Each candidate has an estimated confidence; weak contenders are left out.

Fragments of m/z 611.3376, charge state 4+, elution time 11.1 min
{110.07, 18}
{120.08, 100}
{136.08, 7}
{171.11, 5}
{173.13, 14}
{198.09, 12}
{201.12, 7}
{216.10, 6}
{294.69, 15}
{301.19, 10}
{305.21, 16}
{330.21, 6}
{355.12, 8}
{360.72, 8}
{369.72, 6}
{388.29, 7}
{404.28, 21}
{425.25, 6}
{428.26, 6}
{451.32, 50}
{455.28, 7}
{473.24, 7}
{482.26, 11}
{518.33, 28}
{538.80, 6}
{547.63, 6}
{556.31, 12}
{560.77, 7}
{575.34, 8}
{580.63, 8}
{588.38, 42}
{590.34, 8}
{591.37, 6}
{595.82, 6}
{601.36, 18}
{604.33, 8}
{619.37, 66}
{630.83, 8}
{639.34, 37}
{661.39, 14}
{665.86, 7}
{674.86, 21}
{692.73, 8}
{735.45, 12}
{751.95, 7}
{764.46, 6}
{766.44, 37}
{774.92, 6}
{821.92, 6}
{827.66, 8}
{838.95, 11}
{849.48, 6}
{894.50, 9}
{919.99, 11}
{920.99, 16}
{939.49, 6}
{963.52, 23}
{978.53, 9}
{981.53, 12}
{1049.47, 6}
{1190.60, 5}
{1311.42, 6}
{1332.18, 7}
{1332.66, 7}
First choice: (tmtpro)-VNTFQSIAGLEENFHK(tmtpro) (confidence 99%)
Theoretical neutral mass: 2441.3200 Da
Precursor mass error: +0.5 ppm
Share of listed intensity explained: 70%
Bond coverage: 13 of 15
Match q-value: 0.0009
Protein match: Myc box-dependent-interacting protein 1 (BIN1, O00499)
Residues: 239-254
Organism: Homo sapiens
Order not fixed by the main ion series: G9-E11
Ion assignments:
  110.07 H immonium
  120.08 F immonium
  171.11 GL internal
  173.13 SI-CO internal
  198.09 NT-H2O internal
  201.12 SI internal
  216.10 NT internal
  294.69 y2^2
  305.21 whole tag
  404.28 b1
  425.25 y4^2
  451.32 y1
  518.33 b2
  588.38 y2
  591.37 a3
  601.36 b3-H2O
  619.37 b3
  630.83 y8-NH3^2
  639.34 y8^2
  665.86 y9-H2O^2
  674.86 y9^2
  735.45 y3
  766.44 b4
  774.92 y11^2
  838.95 y12^2
  849.48 y4
  894.50 b5
  963.52 b6-H2O
  978.53 y5
  981.53 b6

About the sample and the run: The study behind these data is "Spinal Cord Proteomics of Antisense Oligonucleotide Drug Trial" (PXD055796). Organism of origin: Homo sapiens. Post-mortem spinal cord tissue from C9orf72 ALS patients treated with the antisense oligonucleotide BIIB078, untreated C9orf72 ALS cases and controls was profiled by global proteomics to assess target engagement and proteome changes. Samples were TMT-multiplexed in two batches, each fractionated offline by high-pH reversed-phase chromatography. Cleaved with trypsin. Peptides were fragmented with HCD and the spectra were recorded on Orbitrap Astral.